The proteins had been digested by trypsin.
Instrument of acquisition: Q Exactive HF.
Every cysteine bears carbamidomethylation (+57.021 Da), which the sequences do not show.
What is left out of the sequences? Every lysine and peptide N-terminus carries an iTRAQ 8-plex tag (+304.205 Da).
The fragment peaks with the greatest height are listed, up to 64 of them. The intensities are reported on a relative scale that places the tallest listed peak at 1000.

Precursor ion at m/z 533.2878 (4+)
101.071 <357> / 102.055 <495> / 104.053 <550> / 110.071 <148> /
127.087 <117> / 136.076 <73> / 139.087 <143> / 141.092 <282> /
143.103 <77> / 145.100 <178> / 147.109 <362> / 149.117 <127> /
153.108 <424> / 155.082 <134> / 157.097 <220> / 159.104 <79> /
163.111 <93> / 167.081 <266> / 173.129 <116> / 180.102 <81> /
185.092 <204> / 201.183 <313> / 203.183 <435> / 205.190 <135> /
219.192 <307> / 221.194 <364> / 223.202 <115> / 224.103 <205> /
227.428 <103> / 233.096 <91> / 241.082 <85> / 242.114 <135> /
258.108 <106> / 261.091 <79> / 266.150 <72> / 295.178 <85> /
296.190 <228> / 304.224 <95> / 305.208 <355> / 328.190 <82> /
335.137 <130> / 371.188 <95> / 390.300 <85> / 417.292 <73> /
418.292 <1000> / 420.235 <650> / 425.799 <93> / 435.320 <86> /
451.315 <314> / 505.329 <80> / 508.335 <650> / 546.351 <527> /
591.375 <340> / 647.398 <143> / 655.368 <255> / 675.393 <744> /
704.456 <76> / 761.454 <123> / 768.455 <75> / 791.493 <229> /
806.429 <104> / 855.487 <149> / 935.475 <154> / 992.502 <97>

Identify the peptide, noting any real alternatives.
LQEMEGPSVSIM[Oxidation]GK 0.99

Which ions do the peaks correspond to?
451.315 (y1), 508.335 (y2), 655.368 (y3), 328.190 (y3^2), 768.455 (y4), 855.487 (y5), 418.292 (b1), 546.351 (b2), 675.393 (b3), 806.429 (b4), 935.475 (b5), 992.502 (b6), 591.375 (y3-CH4SO), 296.190 (y3-CH4SO^2), 704.456 (y4-CH4SO), 390.300 (a1), 647.398 (a3), 224.103 (internal GPS-H2O), 242.114 (internal GPS), 371.188 (internal PSVS), 101.071 (imm Q), 102.055 (imm E), 104.053 (imm M)

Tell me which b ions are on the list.
b1, b2, b3, b4, b5 and b6.

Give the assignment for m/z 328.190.
Peak at m/z 328.190, assigned y3^2: the last 3 residues (MGK), charge 2+.

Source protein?
Collagen alpha-1(XIV) chain (COL14A1, A0A452FPV4), residues 992 to 1005 (shared; other genes: 7).

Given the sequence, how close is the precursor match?
Taking 533.2903 as the calculated m/z, the error equals -4.7 ppm.